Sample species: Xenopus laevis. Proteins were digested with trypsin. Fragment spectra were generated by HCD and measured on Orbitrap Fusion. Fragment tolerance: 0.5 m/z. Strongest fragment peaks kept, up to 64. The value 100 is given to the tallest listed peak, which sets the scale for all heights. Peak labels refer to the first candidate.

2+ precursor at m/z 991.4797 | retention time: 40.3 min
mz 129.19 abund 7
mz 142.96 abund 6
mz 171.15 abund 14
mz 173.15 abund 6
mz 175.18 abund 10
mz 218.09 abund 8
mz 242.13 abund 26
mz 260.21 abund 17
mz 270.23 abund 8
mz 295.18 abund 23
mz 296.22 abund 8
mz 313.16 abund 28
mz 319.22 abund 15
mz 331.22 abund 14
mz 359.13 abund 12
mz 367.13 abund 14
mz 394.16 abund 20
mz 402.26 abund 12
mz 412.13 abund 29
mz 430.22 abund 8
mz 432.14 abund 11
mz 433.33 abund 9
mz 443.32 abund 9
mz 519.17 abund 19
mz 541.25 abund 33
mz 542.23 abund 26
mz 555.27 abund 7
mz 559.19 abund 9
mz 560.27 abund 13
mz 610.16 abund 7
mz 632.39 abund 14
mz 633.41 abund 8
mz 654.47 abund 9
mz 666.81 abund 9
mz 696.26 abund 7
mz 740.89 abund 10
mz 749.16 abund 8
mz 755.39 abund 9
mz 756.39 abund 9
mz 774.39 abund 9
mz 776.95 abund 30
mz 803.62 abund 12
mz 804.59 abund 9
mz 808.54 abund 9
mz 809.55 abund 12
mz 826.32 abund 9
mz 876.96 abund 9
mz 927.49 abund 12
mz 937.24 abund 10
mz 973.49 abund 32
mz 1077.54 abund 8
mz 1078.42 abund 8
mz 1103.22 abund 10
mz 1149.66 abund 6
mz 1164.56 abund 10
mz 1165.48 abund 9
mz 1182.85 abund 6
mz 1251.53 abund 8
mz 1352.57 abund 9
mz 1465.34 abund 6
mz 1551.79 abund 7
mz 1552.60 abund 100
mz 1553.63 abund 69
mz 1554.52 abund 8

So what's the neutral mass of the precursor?
The expression (m/z − 1.00728) × 2 evaluates to 1980.945 Da.

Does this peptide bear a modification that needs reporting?
No, there is none to report.

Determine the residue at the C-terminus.
Arginine (R)

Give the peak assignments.
175.18: y1 +R | 1077.54: y11 | 1164.56: y12 +S | 1251.53: y13 +S | 1352.57: y14 +T | 1552.60: y16 +PC | 776.95: y16^2 | 826.32: y17^2 +V | 876.96: y18^2 +T | 142.96: b2 +AA | 430.22: b5 +STV | 412.13: b5-H2O | 402.26: a5 | 313.16: b4-H2O or y3-H2O | 331.22: y3 or b4 | 1165.48: y12+i | 1553.63: y16+i

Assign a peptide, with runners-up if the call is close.
AASTVPCTSSTGDTTITGVGR
Confidence: 0.98